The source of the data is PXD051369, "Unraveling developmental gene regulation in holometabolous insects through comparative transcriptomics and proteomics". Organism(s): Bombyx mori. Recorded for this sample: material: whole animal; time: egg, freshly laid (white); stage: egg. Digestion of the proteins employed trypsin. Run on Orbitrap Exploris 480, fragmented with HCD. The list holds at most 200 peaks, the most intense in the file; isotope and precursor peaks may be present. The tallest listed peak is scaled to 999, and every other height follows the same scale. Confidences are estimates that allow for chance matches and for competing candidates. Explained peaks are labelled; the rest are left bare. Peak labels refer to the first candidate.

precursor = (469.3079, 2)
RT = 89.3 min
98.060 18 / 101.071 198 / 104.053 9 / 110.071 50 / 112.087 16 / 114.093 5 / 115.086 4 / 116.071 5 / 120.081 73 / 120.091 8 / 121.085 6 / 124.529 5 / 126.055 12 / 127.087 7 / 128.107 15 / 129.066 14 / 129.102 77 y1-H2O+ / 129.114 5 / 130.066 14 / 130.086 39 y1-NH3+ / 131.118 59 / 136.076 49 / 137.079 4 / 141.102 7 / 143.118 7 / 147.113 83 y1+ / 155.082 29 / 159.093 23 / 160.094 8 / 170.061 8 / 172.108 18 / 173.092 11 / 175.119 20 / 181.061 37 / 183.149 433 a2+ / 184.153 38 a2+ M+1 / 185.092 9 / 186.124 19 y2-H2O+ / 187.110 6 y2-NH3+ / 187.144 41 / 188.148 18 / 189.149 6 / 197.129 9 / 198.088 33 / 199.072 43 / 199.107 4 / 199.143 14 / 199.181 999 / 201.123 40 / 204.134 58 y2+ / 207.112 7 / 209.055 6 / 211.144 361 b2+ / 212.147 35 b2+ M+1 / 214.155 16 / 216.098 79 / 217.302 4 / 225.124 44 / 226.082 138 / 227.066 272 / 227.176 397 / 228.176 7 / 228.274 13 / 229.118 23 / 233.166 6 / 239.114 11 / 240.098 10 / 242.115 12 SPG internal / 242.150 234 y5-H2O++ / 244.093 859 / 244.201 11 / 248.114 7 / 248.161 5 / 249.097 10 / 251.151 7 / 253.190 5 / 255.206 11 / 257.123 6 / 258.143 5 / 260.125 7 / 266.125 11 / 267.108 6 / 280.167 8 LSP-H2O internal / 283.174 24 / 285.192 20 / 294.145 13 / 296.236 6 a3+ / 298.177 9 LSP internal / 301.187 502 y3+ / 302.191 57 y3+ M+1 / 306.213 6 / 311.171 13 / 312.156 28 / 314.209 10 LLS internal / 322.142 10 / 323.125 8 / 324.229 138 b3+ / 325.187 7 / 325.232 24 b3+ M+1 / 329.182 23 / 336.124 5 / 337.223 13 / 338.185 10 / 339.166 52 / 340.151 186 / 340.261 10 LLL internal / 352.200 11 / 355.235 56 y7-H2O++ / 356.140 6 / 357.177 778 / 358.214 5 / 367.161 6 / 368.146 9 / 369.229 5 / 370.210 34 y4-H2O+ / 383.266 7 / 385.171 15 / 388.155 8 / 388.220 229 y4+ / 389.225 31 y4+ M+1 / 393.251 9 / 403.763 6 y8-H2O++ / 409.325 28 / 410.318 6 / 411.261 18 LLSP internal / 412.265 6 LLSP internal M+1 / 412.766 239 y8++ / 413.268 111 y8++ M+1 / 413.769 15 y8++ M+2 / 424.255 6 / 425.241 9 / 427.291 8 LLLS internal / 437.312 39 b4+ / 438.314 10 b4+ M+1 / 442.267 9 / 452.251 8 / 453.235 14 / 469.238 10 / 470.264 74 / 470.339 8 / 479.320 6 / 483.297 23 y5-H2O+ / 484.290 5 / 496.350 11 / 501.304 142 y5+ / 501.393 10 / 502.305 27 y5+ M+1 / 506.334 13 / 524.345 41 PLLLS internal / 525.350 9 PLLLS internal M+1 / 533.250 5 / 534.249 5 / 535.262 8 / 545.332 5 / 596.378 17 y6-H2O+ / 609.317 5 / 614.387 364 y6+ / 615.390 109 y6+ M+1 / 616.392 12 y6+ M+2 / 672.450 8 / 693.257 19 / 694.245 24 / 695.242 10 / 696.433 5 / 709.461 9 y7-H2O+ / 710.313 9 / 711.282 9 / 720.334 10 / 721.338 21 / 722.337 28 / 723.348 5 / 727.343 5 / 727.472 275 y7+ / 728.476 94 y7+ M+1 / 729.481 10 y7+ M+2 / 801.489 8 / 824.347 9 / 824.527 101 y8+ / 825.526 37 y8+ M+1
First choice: LPLLLSPGK [confident]
Modified residues: none; Formula: C45H80N10O11; Monoisotopic mass: 936.6008 Da; Error: +0.5 ppm; Explained intensity: 43%; Bond coverage: 8 of 8; Residues whose order the peaks leave open: none